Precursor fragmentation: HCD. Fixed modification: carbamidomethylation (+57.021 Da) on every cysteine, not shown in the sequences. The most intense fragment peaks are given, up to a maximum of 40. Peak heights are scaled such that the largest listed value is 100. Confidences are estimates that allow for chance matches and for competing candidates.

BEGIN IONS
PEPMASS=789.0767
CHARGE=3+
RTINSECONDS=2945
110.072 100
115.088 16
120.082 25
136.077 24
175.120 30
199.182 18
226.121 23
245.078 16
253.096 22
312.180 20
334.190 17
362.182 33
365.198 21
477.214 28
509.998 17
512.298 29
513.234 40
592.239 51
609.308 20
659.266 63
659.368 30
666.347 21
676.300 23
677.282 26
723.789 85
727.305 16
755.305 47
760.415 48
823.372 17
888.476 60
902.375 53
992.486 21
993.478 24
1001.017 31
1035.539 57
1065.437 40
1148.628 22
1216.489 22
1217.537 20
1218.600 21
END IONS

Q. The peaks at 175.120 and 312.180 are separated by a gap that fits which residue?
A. Observed difference: 137.060. Matching residue: histidine (H). Residue mass: 137.059.

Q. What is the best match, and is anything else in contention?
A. VQHPETVGSGPQLFQTFTVHR - 99%

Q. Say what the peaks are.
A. 110.072: imm H, 120.082: imm F, 175.120: y1, 312.180: y2, 365.198: b3, 512.298: y4, 609.308: b12(2+), 659.368: y5, 760.415: y6, 888.476: y7, 992.486: b10, 1001.017: y18(2+), 1035.539: y8, 1148.628: y9

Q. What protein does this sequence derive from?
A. BTB/POZ domain-containing protein KCTD3 (KCTD3, Q9Y597), residues 401 to 421; the same sequence is also encoded elsewhere (other genes: 1).

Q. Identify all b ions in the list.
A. b3, b10 and b12.